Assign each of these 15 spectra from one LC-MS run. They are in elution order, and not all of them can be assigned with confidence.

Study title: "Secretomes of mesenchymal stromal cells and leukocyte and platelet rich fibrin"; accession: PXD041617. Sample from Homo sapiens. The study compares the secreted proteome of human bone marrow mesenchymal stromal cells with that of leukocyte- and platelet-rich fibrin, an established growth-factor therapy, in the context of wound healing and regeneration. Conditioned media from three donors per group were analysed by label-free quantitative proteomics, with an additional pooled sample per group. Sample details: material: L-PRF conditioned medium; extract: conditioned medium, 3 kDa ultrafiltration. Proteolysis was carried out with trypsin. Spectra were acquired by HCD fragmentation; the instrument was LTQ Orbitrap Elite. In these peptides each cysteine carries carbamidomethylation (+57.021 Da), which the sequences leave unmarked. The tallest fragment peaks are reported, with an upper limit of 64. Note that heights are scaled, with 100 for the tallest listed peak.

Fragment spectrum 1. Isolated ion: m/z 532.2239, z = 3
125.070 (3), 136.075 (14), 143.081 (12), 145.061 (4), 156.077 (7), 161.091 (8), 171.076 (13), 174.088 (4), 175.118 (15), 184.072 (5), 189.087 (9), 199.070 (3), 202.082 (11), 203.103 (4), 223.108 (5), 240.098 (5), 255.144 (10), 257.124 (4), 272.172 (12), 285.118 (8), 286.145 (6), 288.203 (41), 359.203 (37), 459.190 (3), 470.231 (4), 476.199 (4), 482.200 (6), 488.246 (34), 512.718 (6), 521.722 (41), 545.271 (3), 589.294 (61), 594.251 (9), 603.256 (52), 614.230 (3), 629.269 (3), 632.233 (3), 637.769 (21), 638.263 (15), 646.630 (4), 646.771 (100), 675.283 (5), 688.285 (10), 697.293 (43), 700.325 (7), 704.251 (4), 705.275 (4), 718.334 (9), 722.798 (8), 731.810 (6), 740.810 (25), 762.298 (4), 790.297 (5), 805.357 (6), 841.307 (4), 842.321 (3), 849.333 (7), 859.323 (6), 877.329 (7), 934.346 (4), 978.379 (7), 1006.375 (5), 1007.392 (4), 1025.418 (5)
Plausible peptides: no confident match

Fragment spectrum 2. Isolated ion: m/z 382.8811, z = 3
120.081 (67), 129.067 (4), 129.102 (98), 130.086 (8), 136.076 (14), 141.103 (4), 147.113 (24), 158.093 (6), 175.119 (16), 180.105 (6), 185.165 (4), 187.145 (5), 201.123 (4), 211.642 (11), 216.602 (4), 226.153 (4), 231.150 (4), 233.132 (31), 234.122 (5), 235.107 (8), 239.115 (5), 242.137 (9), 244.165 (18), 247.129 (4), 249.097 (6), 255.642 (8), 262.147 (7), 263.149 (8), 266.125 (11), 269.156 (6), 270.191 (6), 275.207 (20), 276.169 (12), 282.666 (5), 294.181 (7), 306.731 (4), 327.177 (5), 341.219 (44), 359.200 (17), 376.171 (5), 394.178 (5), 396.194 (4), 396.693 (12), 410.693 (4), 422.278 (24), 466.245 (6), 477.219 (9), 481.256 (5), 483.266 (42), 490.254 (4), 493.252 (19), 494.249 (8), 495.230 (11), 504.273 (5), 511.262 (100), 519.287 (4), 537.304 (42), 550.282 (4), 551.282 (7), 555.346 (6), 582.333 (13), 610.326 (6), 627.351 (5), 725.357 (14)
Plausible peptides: {"RLD(-h2o)GSVDFKK": 0.45, "RLDGS(-h2o)VDFKK": 0.40}
Assignments under the best match: 120.081 -> immonium F | 129.102 -> y1-H2O | 130.086 -> y1-NH3 | 147.113 -> y1 | 211.642 -> y3++ | 247.129 -> b5-H2O++ | 269.156 -> y4++ | 270.191 -> b2 | 275.207 -> y2 | 422.278 -> y3 | 483.266 -> a5 | 493.252 -> b5-H2O | 511.262 -> b5 | 519.287 -> y4-H2O | 537.304 -> y4 | 582.333 -> a6 | 610.326 -> b6 | 725.357 -> b7

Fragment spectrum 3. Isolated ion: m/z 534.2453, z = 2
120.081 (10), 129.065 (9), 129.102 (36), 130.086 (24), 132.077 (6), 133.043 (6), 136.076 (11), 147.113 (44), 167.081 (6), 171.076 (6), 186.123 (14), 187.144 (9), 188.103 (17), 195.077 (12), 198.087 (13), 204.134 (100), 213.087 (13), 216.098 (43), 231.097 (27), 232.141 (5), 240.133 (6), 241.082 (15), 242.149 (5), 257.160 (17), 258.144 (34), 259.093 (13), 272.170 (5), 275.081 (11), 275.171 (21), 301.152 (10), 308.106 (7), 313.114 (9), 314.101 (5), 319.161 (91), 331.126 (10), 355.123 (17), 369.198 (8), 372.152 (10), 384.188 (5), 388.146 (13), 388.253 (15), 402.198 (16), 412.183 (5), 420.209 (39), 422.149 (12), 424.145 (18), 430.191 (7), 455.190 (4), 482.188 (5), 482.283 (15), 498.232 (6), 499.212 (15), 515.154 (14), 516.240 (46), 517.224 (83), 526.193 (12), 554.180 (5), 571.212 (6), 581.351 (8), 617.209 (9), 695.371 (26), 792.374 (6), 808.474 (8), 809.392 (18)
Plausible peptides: {"EENCFIQK": 0.98}
Assignments: 120.081 -> immonium F | 129.102 -> y1-H2O | 130.086 -> y1-NH3 | 133.043 -> immonium C(cam) | 147.113 -> y1 | 231.097 -> a2 | 241.082 -> b2-H2O | 257.160 -> y2-H2O | 258.144 -> y2-NH3 | 259.093 -> b2 | 275.171 -> y2 | 355.123 -> b3-H2O | 388.253 -> y3 | 422.149 -> internal NCF | 515.154 -> b4-H2O | 792.374 -> y6-NH3 | 809.392 -> y6

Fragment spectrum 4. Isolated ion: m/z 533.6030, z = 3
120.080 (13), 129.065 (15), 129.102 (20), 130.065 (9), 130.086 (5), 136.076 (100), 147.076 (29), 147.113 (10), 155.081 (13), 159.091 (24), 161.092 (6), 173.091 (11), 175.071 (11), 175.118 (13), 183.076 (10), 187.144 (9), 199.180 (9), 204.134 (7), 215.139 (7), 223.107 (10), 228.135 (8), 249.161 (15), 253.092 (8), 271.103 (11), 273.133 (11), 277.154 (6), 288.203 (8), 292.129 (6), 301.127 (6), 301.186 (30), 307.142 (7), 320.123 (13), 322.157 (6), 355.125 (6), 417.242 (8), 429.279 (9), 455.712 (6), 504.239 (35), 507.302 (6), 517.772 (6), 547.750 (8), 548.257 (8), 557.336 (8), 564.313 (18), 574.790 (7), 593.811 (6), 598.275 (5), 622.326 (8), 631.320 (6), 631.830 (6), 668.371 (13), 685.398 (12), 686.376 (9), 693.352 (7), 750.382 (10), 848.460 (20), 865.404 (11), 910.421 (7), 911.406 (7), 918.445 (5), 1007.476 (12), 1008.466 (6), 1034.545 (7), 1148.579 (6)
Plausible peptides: {"SSYLNWYQQKPGK": 0.99}
Assignments: 129.102 -> y1-H2O | 130.086 -> y1-NH3 | 136.076 -> immonium Y | 147.076 -> a2 | 147.113 -> y1 | 155.081 -> internal PG | 159.091 -> immonium W | 175.071 -> b2 | 204.134 -> y2 | 228.135 -> internal LN | 249.161 -> internal YL-CO | 273.133 -> internal NW-CO | 277.154 -> internal YL | 292.129 -> internal YQ | 301.127 -> internal NW | 301.186 -> y3 | 320.123 -> b3-H2O | 429.279 -> y4 | 517.772 -> y8++ | 557.336 -> y5 | 574.790 -> y9++ | 668.371 -> y6-NH3 | 685.398 -> y6 | 848.460 -> y7 | 1034.545 -> y8 | 1148.579 -> y9

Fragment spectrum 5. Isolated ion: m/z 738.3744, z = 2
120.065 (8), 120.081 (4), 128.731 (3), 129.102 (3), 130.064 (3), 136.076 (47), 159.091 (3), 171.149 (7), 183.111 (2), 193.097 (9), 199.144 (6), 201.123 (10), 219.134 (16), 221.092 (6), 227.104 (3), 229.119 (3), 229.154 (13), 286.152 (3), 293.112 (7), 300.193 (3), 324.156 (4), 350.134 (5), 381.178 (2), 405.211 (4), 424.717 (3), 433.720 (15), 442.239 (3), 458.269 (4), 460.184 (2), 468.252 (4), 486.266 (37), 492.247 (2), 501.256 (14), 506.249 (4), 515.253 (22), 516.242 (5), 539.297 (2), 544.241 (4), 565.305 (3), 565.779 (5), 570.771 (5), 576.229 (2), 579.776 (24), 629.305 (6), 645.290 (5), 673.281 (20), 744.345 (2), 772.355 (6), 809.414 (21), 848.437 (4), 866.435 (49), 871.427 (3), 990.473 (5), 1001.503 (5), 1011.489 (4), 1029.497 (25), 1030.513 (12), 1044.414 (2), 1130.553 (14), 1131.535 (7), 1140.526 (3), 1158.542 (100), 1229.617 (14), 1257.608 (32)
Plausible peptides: {"ERVTPPEGYEVVT": 0.99}
Assignments: 120.065 -> y1 | 136.076 -> immonium Y | 171.149 -> internal VV-CO | 193.097 -> internal GY-CO | 199.144 -> internal VV | 201.123 -> y2-H2O | 219.134 -> y2 | 221.092 -> internal GY | 227.104 -> internal PE | 229.119 -> internal EV | 286.152 -> b2 | 293.112 -> internal YE | 300.193 -> y3-H2O | 324.156 -> internal PPE | 350.134 -> internal EGY | 381.178 -> internal PPEG | 405.211 -> b7++ | 424.717 -> b8-H2O++ | 433.720 -> b8++ | 458.269 -> a4 | 468.252 -> b4-H2O | 486.266 -> b4 | 506.249 -> b9-H2O++ | 515.253 -> b9++ | 544.241 -> internal PPEGY | 565.305 -> b5-H2O | 570.771 -> b10-H2O++ | 576.229 -> internal PEGYE | 579.776 -> b10++ | 629.305 -> b11++ | 673.281 -> internal PPEGYE | 809.414 -> b7 | 866.435 -> b8 | 990.473 -> y9 | 1001.503 -> a9 | 1011.489 -> b9-H2O | 1029.497 -> b9 | 1130.553 -> a10 | 1140.526 -> b10-H2O | 1158.542 -> b10 | 1229.617 -> a11 | 1257.608 -> b11

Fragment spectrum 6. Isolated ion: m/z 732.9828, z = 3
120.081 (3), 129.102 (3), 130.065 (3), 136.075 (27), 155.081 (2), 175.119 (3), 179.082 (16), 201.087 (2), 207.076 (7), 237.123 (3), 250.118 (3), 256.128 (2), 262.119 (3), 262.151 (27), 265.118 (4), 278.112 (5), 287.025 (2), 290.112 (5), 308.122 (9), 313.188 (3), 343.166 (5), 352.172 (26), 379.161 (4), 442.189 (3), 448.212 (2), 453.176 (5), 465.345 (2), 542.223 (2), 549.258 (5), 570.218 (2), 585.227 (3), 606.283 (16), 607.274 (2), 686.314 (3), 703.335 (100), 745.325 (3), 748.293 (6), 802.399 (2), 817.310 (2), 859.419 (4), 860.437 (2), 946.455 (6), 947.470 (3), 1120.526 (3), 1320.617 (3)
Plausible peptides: {"(carb)-YTYNYEAESSSGVPGTADSR": 0.90}
Assignments: 136.075 -> immonium Y | 155.081 -> internal PG | 175.119 -> y1 | 179.082 -> a1 | 201.087 -> internal EA | 207.076 -> b1 | 237.123 -> internal TY-CO | 250.118 -> internal YN-CO | 256.128 -> internal PGT | 262.151 -> y2 | 265.118 -> internal TY | 278.112 -> internal YN | 290.112 -> b2-H2O | 308.122 -> b2 | 343.166 -> y7-H2O++ | 352.172 -> y7++ | 379.161 -> internal TYN | 442.189 -> internal PGTAD | 448.212 -> y4 | 453.176 -> b3-H2O | 542.223 -> internal TYNY | 549.258 -> y5 | 570.218 -> internal YNYE | 585.227 -> b4 | 606.283 -> y6 | 686.314 -> y7-NH3 | 703.335 -> y7 | 748.293 -> b5 | 802.399 -> y8 | 859.419 -> y9 | 946.455 -> y10 | 1120.526 -> y12 | 1320.617 -> y14

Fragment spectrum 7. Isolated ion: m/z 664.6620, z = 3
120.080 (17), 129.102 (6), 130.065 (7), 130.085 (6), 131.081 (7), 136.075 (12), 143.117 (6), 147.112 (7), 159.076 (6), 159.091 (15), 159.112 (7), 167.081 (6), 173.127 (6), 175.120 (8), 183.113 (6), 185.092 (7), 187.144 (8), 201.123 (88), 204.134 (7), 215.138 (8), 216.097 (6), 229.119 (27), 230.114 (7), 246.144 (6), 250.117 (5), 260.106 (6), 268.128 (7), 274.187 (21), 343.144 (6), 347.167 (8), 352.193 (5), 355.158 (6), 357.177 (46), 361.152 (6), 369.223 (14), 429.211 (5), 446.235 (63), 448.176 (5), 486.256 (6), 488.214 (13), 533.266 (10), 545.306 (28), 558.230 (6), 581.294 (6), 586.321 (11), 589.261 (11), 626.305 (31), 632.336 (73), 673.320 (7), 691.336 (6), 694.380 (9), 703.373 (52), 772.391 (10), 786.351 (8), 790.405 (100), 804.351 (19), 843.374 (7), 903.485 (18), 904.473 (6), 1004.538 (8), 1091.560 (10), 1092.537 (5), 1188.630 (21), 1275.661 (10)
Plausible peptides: {"DIQMTQSPSTLSASVGDRV": 0.99}
Assignments: 131.081 -> internal SA-CO | 159.076 -> internal SA | 167.081 -> internal SP-H2O | 185.092 -> internal SP | 187.144 -> internal TL-CO | 201.123 -> a2 | 215.138 -> internal TL | 216.097 -> internal QS | 229.119 -> b2 | 230.114 -> internal TQ | 260.106 -> internal QM | 274.187 -> y2 | 343.144 -> internal QMT-H2O | 352.193 -> y7++ | 357.177 -> b3 | 361.152 -> internal QMT | 429.211 -> y4-NH3 | 446.235 -> y4 | 486.256 -> internal PSTLS | 488.214 -> b4 | 545.306 -> y5 | 589.261 -> b5 | 632.336 -> y6 | 703.373 -> y7 | 772.391 -> y8-H2O | 786.351 -> b7-H2O | 790.405 -> y8 | 804.351 -> b7 | 903.485 -> y9 | 1004.538 -> y10 | 1091.560 -> y11 | 1188.630 -> y12 | 1275.661 -> y13

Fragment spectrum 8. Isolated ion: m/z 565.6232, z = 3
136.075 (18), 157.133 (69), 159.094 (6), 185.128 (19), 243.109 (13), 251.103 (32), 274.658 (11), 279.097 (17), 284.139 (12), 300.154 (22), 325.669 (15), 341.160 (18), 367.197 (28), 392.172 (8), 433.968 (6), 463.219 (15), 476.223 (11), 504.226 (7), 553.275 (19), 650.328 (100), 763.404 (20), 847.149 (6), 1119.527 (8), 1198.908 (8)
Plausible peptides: {"AIDYINQNLPWGYK": 0.99}
Assignments: 136.075 -> immonium Y | 157.133 -> a2 | 185.128 -> b2 | 243.109 -> internal NQ | 251.103 -> internal DY-CO | 279.097 -> internal DY | 284.139 -> internal PW | 300.154 -> b3 | 325.669 -> y5++ | 341.160 -> internal PWG | 367.197 -> y3 | 463.219 -> b4 | 504.226 -> internal PWGY | 553.275 -> y4 | 650.328 -> y5 | 763.404 -> y6

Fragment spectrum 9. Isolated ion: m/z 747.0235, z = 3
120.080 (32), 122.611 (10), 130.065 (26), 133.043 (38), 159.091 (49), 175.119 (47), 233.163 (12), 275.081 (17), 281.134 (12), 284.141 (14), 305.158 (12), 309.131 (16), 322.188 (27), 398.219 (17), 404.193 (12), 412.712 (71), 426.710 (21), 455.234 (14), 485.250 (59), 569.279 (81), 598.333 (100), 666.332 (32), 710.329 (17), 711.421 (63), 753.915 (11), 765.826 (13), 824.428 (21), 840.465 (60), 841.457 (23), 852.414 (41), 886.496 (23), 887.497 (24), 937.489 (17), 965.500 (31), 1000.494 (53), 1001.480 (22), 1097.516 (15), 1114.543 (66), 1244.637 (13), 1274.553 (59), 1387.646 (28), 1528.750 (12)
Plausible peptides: {"FLHGNPWLCNCEILYFR": 0.99}
Assignments: 120.080 -> immonium F | 133.043 -> immonium C(cam) | 159.091 -> immonium W | 175.119 -> y1 | 233.163 -> a2 | 275.081 -> internal CN | 284.141 -> internal PW | 305.158 -> y2-NH3 | 309.131 -> internal HGN | 322.188 -> y2 | 398.219 -> b3 | 426.710 -> b7++ | 455.234 -> b4 | 485.250 -> y3 | 569.279 -> b5 | 598.333 -> y4 | 666.332 -> b6 | 711.421 -> y5 | 840.465 -> y6 | 852.414 -> b7 | 965.500 -> b8 | 1000.494 -> y7 | 1097.516 -> y8-NH3 | 1114.543 -> y8 | 1274.553 -> y9 | 1387.646 -> y10

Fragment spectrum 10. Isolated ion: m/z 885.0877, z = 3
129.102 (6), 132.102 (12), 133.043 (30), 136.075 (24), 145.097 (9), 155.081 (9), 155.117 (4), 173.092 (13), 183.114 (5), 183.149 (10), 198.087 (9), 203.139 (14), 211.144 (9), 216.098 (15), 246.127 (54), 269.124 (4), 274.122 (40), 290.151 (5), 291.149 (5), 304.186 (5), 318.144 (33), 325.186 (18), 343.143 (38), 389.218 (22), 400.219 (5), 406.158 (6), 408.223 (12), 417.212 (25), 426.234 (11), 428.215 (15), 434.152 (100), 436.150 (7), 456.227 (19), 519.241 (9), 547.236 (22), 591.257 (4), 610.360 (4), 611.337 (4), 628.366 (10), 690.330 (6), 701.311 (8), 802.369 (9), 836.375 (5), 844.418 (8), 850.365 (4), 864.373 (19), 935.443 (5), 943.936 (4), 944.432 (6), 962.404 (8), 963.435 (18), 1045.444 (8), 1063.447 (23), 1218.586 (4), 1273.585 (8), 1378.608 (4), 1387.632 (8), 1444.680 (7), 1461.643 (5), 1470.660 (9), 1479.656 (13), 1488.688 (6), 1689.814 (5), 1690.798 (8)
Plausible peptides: {"CLCLPGYVPSDKPNYCTPLNTAL": 0.90}
Assignments: 132.102 -> y1 | 133.043 -> a1 | 136.075 -> immonium Y | 145.097 -> internal TA-CO | 155.081 -> internal PG | 173.092 -> internal TA | 183.149 -> internal LP-CO | 198.087 -> internal NT-H2O | 203.139 -> y2 | 211.144 -> internal LP | 216.098 -> internal NT | 246.127 -> a2 | 274.122 -> b2 | 304.186 -> y3 | 318.144 -> internal PGY | 325.186 -> internal PLN | 400.219 -> y4-H2O | 406.158 -> a3 | 417.212 -> internal PGYV | 426.234 -> internal TPLN | 428.215 -> internal PSDK | 434.152 -> b3 | 519.241 -> a4 | 547.236 -> b4 | 610.360 -> y6-H2O | 611.337 -> y6-NH3 | 628.366 -> y6 | 701.311 -> b6 | 836.375 -> a7 | 864.373 -> b7 | 935.443 -> a8 | 963.435 -> b8 | 1690.798 -> y15

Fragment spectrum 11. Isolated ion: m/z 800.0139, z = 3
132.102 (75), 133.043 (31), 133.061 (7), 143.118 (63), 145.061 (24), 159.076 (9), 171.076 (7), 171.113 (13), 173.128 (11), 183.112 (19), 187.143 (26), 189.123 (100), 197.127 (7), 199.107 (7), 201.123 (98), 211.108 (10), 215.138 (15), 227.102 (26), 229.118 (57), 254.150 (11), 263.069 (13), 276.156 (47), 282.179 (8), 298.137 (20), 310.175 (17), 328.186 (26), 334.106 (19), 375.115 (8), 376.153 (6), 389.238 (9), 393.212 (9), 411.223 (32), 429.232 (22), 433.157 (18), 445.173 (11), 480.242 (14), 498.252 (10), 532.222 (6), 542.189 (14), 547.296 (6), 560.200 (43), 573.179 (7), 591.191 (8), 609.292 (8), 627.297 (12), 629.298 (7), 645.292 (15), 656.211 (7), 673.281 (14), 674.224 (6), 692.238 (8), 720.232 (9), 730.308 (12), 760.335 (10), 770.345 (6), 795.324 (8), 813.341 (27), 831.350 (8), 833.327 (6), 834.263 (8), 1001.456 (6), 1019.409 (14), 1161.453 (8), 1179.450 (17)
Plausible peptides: {"EVVTSEDGSDCPEAM(ox)DLGTLSGI": 0.85, "EVVTSEDGSDCP(ox)EAMDLGTLSGI": 0.05}
Assignments under the best match: 132.102 -> y1 | 133.043 -> immonium C(cam) | 145.061 -> internal GS | 159.076 -> internal GT | 171.113 -> y2-H2O | 187.143 -> internal TL-CO | 189.123 -> y2 | 197.127 -> internal TL-H2O | 199.107 -> internal PE-CO | 201.123 -> a2 | 211.108 -> b2-H2O | 215.138 -> internal TL | 227.102 -> internal PE | 229.118 -> b2 | 263.069 -> internal M(ox)D | 276.156 -> y3 | 298.137 -> internal PEA | 310.175 -> b3-H2O | 328.186 -> b3 | 334.106 -> internal AM(ox)D | 375.115 -> internal DGSD | 376.153 -> internal M(ox)DL | 389.238 -> y4 | 411.223 -> b4-H2O | 429.232 -> b4 | 433.157 -> internal TSED | 445.173 -> internal PEAM(ox) | 498.252 -> b5-H2O | 560.200 -> internal PEAM(ox)D | 627.297 -> b6-H2O | 673.281 -> internal PEAM(ox)DL | 760.335 -> b7 | 1019.409 -> b10 | 1179.450 -> b11

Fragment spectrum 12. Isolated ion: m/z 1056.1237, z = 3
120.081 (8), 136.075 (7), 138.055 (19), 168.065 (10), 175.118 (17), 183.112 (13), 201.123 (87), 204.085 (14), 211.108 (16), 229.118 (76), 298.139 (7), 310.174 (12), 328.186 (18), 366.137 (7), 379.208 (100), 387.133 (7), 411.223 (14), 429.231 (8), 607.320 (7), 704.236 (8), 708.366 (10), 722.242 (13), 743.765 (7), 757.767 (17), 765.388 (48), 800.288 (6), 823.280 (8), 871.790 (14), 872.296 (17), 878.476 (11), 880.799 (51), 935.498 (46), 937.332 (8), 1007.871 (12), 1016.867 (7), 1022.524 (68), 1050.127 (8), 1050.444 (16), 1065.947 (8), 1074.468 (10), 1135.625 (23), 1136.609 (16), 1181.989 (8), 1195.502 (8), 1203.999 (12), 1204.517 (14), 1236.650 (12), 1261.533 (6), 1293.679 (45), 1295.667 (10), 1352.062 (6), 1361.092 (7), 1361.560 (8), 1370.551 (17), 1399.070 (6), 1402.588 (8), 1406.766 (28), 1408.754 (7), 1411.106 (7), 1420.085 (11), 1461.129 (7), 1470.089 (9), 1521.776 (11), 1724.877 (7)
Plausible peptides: {"EVVTSEDGSDCPEAMDLGTLSGIGTLDGFR and a calcium ion in place of two protons (+37.947 Da), position not fixed by the fragments": 0.90}
Assignments: 120.081 -> immonium F | 175.118 -> y1 | 201.123 -> a2 | 211.108 -> b2-H2O | 229.118 -> b2 | 310.174 -> b3-H2O | 328.186 -> b3 | 379.208 -> y3 | 411.223 -> b4-H2O | 429.231 -> b4 | 607.320 -> y5 | 708.366 -> y6 | 765.388 -> y7 | 878.476 -> y8 | 935.498 -> y9 | 1022.524 -> y10 | 1050.127 -> precursor-H2O+++ | 1050.444 -> precursor-NH3+++ | 1065.947 -> y20-NH3++ | 1074.468 -> y20++ | 1135.625 -> y11 | 1195.502 -> y23-NH3++ | 1203.999 -> y23++ | 1236.650 -> y12 | 1261.533 -> y24++ | 1293.679 -> y13 | 1406.766 -> y14 | 1411.106 -> y27-H2O++ | 1420.085 -> y27++ | 1461.129 -> y28-NH3++ | 1521.776 -> y15

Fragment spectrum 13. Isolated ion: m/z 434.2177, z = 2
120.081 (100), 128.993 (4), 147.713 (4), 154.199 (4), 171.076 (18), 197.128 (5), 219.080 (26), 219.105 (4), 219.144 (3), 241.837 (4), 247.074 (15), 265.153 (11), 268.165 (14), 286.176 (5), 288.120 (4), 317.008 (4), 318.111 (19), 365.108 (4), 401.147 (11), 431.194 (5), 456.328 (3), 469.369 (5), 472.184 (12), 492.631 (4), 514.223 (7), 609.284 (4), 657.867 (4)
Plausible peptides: {"DMALTAFV": 0.95}
Assignments: 120.081 -> immonium F | 219.080 -> a2 | 247.074 -> b2 | 265.153 -> y2 | 268.165 -> internal ALT-H2O | 286.176 -> internal ALT | 318.111 -> b3 | 431.194 -> b4 | 514.223 -> b5-H2O

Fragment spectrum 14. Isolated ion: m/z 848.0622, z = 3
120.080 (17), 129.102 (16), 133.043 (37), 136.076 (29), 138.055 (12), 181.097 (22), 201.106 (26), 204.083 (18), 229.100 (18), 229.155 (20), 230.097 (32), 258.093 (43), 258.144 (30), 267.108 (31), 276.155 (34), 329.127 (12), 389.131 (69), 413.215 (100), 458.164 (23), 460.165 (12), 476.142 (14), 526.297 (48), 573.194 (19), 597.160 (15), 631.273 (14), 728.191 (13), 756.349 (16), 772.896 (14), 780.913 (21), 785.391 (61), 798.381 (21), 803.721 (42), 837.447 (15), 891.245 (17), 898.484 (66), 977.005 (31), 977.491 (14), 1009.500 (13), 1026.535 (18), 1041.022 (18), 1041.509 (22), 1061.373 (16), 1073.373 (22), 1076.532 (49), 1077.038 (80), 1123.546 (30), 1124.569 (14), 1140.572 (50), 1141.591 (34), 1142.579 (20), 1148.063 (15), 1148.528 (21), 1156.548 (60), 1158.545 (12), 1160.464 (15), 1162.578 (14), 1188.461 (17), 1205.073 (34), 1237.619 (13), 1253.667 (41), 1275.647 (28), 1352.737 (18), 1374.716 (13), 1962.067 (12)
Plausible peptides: {"MPCAEDYLSVVLNQLCVLHEK with an aluminium ion in place of three protons (+23.958 Da); the site is not settled": 0.90}
Assignments: 129.102 -> y1-H2O | 133.043 -> immonium C(cam) | 136.076 -> immonium Y | 201.106 -> a2 | 229.100 -> b2 | 258.144 -> y2-H2O | 267.108 -> internal HE | 276.155 -> y2 | 329.127 -> internal PCA | 389.131 -> b3 | 413.215 -> y3 | 460.165 -> b4 | 526.297 -> y4 | 728.191 -> b6 | 785.391 -> y6 | 891.245 -> b7 | 898.484 -> y7 | 977.491 -> y16++ | 1009.500 -> y8-NH3 | 1026.535 -> y8 | 1073.373 -> b9-H2O | 1123.546 -> y9-NH3 | 1140.572 -> y9 | 1148.528 -> y19-H2O++ | 1253.667 -> y10 | 1352.737 -> y11

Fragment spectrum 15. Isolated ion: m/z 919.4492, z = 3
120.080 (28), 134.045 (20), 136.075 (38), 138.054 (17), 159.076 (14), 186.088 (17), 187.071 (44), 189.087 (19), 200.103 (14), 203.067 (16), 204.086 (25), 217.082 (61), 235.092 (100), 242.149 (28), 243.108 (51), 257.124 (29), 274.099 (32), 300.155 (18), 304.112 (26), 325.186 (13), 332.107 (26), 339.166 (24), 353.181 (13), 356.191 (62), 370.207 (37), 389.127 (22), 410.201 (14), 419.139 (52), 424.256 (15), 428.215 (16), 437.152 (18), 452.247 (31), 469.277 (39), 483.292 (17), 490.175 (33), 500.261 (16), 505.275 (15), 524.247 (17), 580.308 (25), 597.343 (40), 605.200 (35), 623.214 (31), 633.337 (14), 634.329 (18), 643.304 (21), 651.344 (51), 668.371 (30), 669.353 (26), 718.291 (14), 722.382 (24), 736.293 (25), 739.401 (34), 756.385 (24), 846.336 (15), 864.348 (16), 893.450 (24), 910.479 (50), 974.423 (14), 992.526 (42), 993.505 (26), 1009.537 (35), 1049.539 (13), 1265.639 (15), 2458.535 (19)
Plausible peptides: {"QNLLQAAGNVGQASGELLQQIGESDTD": 0.99}
Assignments: 134.045 -> y1 | 159.076 -> internal AS | 186.088 -> internal GQ | 187.071 -> internal GE | 200.103 -> internal QA | 203.067 -> internal SD | 217.082 -> y2-H2O | 235.092 -> y2 | 242.149 -> internal LQ | 243.108 -> b2 | 257.124 -> internal QQ | 300.155 -> internal GEL | 304.112 -> internal SDT | 332.107 -> y3-H2O | 339.166 -> b3-NH3 | 356.191 -> b3 | 370.207 -> internal LQQ | 389.127 -> internal GESD | 419.139 -> y4-H2O | 428.215 -> internal QIGE | 437.152 -> y4 | 452.247 -> b4-NH3 | 469.277 -> b4 | 483.292 -> internal LLQQ | 580.308 -> b5-NH3 | 597.343 -> b5 | 605.200 -> y6-H2O | 623.214 -> y6 | 651.344 -> b6-NH3 | 668.371 -> b6 | 718.291 -> y7-H2O | 722.382 -> b7-NH3 | 736.293 -> y7 | 739.401 -> b7 | 846.336 -> y8-H2O | 864.348 -> y8 | 893.450 -> b9-NH3 | 910.479 -> b9 | 992.526 -> b10-NH3 | 1009.537 -> b10 | 1049.539 -> b11-NH3 | 1265.639 -> b13